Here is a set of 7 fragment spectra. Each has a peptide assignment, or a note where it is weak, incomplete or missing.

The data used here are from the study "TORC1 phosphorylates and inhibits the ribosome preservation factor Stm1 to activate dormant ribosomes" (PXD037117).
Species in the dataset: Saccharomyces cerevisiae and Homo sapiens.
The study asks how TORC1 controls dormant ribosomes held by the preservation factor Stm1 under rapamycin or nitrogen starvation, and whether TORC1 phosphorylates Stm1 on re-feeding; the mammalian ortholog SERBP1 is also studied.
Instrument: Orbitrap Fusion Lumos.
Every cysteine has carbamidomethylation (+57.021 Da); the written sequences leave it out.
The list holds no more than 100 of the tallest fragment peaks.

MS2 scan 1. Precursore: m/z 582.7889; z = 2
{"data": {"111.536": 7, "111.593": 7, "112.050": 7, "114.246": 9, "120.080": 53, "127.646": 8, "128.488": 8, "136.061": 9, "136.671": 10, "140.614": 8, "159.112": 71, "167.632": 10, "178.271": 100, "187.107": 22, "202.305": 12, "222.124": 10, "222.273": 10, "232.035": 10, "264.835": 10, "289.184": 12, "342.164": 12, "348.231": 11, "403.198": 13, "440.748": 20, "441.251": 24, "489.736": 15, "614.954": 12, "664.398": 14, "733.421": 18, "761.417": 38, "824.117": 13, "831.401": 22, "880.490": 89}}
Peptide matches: no reliable match

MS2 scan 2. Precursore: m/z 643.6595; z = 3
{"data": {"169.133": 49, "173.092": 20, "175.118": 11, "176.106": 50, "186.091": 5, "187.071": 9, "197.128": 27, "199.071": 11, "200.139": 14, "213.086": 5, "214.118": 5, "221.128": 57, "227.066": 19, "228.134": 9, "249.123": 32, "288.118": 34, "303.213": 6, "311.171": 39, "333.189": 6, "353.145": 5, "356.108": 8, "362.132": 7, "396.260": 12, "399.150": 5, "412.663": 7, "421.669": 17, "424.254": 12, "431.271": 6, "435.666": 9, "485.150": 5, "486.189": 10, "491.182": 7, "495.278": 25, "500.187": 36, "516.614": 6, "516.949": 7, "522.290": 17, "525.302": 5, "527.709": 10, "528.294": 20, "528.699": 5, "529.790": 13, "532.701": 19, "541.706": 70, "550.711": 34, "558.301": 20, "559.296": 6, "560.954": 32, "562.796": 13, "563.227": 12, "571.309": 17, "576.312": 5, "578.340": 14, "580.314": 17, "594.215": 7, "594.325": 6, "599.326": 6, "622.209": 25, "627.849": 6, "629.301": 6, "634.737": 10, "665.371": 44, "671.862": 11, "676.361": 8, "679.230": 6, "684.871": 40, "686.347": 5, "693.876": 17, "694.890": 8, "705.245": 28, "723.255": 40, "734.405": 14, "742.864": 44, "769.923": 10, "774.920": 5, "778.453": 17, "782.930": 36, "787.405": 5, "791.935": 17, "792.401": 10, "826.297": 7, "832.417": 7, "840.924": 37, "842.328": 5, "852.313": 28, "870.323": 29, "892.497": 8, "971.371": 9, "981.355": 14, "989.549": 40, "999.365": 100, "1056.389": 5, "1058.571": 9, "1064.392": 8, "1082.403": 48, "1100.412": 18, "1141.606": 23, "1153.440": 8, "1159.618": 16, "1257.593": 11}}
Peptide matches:
- FTPVNITS[Phospho]PNLSFQKR | almost certain
Peak annotations:
* 221.128 = a2
* 665.371 = y5
* 742.864 = y12 2+
* 989.549 = y8
* 311.171 = int(PVN)
* 840.924 = y14 2+
* 560.954 = y14 3+
* 249.123 = b2
* 495.278 = y8 2+
* 778.453 = y6
* 791.935 = y14-H3PO4 2+
* 693.876 = y12-H3PO4 2+
* 580.314 = y10-H3PO4 2+
* 1159.618 = y10-H3PO4
* 578.340 = y4
* 529.790 = y9-H3PO4 2+
* 424.254 = int(PVNI)
* 175.118 = y1
* 1257.593 = y10
* 792.401 = y13 2+
* 1058.571 = y9-H3PO4
* 892.497 = y7
* 832.417 = y14-NH3 2+
* 431.271 = y3
* 629.301 = y10 2+
* 333.189 = y5 2+
* 303.213 = y2
* 525.302 = int(PVNIT)

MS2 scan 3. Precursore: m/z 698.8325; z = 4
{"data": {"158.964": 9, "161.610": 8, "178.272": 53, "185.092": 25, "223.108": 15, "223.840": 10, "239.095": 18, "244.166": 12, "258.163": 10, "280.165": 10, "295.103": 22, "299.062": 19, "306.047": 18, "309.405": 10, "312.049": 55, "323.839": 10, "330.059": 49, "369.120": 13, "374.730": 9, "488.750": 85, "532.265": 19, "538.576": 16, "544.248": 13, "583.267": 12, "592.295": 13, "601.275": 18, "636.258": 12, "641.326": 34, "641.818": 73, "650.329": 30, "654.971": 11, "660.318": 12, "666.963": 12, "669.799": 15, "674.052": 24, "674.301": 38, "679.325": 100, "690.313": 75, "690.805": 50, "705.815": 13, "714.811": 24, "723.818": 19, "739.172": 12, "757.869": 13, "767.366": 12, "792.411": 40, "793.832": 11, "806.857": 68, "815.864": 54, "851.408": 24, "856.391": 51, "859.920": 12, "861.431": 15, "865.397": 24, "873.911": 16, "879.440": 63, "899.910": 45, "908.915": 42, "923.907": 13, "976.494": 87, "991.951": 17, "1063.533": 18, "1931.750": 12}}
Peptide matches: unknown

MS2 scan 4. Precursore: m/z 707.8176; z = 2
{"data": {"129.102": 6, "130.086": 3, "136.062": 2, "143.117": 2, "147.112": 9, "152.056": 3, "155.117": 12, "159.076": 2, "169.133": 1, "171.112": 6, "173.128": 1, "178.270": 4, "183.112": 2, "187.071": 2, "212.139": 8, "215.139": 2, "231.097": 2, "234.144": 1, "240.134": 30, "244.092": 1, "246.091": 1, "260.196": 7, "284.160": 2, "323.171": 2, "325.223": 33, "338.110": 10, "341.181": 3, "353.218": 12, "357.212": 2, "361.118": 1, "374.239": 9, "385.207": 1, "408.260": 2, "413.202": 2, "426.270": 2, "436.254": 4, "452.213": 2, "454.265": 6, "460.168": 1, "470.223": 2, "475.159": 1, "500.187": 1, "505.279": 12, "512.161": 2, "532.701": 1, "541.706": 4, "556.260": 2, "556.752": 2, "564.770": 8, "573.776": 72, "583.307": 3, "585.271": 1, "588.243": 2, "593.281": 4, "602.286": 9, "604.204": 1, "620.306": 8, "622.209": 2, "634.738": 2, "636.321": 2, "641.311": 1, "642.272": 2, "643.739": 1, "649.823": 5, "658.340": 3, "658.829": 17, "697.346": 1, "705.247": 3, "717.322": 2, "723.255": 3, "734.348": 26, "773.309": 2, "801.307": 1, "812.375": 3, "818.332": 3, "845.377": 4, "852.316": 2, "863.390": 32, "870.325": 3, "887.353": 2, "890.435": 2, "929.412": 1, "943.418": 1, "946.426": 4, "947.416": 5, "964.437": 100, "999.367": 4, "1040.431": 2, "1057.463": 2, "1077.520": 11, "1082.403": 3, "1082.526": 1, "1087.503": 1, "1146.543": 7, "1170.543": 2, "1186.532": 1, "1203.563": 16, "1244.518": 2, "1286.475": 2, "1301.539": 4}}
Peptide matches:
- LGS[Phospho]ITENDMNLK | almost certain
Peak annotations:
* 964.437 = y8
* 573.776 = y10-H3PO4 2+
* 863.390 = y7
* 240.134 = b3-H3PO4
* 734.348 = y6
* 658.829 = p-H3PO4 2+
* 1203.563 = y11-H3PO4
* 353.218 = b4-H3PO4
* 505.279 = y4
* 1077.520 = y9
* 338.110 = b3
* 147.112 = y1
* 374.239 = y3
* 620.306 = y5
* 260.196 = y2
* 1146.543 = y10-H3PO4
* 171.112 = b2
* 129.102 = y1-H2O
* 454.265 = b5-H3PO4
* 947.416 = y8-NH3
* 946.426 = y8-H2O
* 845.377 = y7-H2O
* 1301.539 = y11
* 130.086 = y1-NH3
* 583.307 = b6-H3PO4
* 812.375 = b8-H3PO4
* 1057.463 = b10-H3PO4
* 357.212 = y3-NH3
* 215.139 = int(IT)
* 1244.518 = y10
* 642.272 = y11-H2O 2+
* 143.117 = a2
* 1170.543 = b11-H3PO4
* 717.322 = y6-NH3
* 231.097 = int(TE)
* 244.092 = int(EN)
* 361.118 = int(NDM)
* 943.418 = b9-H3PO4
* 460.168 = int(TEND)
* 697.346 = b7-H3PO4
* 475.159 = int(NDMN)
* 246.091 = int(MN)

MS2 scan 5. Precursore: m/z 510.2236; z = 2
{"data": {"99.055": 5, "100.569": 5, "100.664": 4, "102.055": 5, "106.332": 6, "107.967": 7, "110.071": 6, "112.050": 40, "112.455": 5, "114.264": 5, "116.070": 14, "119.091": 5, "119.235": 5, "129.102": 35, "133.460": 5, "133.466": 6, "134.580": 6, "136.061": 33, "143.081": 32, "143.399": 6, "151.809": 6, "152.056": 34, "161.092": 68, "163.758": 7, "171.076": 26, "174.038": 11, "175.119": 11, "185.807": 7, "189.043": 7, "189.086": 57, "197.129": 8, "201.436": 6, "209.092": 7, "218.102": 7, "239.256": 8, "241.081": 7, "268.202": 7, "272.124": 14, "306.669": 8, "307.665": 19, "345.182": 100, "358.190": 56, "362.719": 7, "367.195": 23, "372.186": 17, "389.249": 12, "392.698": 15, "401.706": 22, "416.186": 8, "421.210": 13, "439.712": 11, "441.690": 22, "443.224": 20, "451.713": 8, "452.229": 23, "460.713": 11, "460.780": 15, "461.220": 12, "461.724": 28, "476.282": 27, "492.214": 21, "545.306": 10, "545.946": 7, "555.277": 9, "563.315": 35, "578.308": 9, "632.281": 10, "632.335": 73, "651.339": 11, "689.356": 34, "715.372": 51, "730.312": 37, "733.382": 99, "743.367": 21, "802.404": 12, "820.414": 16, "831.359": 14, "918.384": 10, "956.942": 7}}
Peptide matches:
- TSTS[Phospho]SSTLR | more likely than not
- TSTSS[Phospho]STLR | less likely
Peak annotations, assuming the first:
* 733.382 = y7-H3PO4
* 632.335 = y6-H3PO4
* 161.092 = a2
* 189.086 = b2
* 730.312 = y6
* 563.315 = y5
* 476.282 = y4
* 171.076 = b2-H2O
* 367.195 = y7-H3PO4 2+
* 820.414 = y8-H3PO4
* 831.359 = y7
* 272.124 = b3-H2O
* 389.249 = y3
* 175.119 = y1
* 918.384 = y8
* 545.306 = y5-H2O
* 416.186 = y7 2+

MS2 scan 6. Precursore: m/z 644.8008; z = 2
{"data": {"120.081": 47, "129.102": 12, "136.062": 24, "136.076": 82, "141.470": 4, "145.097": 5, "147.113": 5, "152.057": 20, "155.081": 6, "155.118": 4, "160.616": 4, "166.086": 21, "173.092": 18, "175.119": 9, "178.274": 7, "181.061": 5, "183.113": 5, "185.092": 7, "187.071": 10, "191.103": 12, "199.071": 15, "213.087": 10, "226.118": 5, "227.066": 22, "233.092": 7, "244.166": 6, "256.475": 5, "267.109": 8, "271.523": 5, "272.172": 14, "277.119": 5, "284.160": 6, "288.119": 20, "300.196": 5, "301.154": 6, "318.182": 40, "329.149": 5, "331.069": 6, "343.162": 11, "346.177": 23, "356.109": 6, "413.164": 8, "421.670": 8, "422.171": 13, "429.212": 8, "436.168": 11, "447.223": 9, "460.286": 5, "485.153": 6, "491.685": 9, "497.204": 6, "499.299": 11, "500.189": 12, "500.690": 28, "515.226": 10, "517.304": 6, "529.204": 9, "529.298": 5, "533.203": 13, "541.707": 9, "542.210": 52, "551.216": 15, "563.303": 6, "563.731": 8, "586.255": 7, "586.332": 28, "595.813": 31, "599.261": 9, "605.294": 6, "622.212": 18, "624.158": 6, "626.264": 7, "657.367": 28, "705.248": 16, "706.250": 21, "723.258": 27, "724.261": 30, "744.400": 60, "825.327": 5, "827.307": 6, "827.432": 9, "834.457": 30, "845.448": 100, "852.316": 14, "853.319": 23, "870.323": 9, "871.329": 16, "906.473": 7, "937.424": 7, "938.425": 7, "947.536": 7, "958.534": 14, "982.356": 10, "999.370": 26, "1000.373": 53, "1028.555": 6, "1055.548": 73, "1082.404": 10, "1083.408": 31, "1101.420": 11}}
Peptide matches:
- YS[Phospho]ITSASLNPR | almost certain
Peak annotations:
* 845.448 = y8
* 136.076 = immonium Y
* 744.400 = y7
* 595.813 = p-H3PO4 2+
* 657.367 = y6
* 586.332 = y5
* 346.177 = b3-H3PO4
* 272.172 = y2
* 958.534 = y9
* 499.299 = y4
* 175.119 = y1
* 447.223 = b4-H3PO4
* 827.432 = y8-H2O
* 233.092 = b2-H3PO4
* 331.069 = b2
* 605.294 = b6-H3PO4

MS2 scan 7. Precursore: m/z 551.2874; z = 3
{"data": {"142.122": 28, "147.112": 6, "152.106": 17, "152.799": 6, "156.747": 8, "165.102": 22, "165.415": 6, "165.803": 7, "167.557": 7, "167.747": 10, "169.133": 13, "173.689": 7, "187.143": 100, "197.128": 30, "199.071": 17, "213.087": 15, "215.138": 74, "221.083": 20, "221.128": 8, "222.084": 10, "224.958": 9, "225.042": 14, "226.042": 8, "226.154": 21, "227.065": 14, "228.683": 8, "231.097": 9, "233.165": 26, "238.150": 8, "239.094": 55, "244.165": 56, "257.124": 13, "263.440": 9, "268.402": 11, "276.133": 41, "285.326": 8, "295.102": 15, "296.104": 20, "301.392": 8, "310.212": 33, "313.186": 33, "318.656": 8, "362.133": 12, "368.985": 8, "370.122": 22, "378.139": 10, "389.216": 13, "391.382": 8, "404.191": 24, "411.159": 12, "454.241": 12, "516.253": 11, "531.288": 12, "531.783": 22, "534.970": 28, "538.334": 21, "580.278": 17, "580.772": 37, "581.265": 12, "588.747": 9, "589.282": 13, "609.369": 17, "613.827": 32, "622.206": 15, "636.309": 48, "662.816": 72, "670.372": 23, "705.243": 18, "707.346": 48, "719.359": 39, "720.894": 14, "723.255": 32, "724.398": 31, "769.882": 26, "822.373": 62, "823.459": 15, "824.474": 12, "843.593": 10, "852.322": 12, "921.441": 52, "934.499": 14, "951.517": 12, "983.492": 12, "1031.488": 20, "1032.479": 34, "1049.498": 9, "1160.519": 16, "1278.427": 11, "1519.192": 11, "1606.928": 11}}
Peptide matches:
- LTIFQQVDAPKS[Phospho]PK | almost certain
Peak annotations:
* 187.143 = a2
* 215.138 = b2
* 662.816 = y11 2+
* 822.373 = y7
* 244.165 = y2
* 921.441 = y8
* 707.346 = y6
* 636.309 = y5
* 276.133 = int(FQ)
* 719.359 = y12 2+
* 580.772 = y10-NH3 2+
* 1032.479 = y9-NH3
* 310.212 = b3-H2O
* 313.186 = y3-H3PO4
* 613.827 = y11-H3PO4 2+
* 724.398 = y7-H3PO4
* 197.128 = b2-H2O
* 769.882 = y13 2+
* 404.191 = int(FQQ)
* 670.372 = y12-H3PO4 2+
* 226.154 = y2-H2O
* 538.334 = y5-H3PO4
* 1031.488 = y9-H2O
* 296.104 = int(KS[Phospho])
* 580.278 = y10-H2O 2+
* 609.369 = y6-H3PO4
* 823.459 = y8-H3PO4
* 720.894 = y13-H3PO4 2+
* 389.216 = int(IFQ)
* 257.124 = int(QQ)
* 589.282 = y10 2+
* 824.474 = y8-H3PO4 M+1
* 411.159 = y3
* 951.517 = y9-H3PO4
* 581.265 = y10-NH3 2+ M+1
* 516.253 = y9-H2O 2+
* 1049.498 = y9
* 318.656 = y5 2+
* 147.112 = y1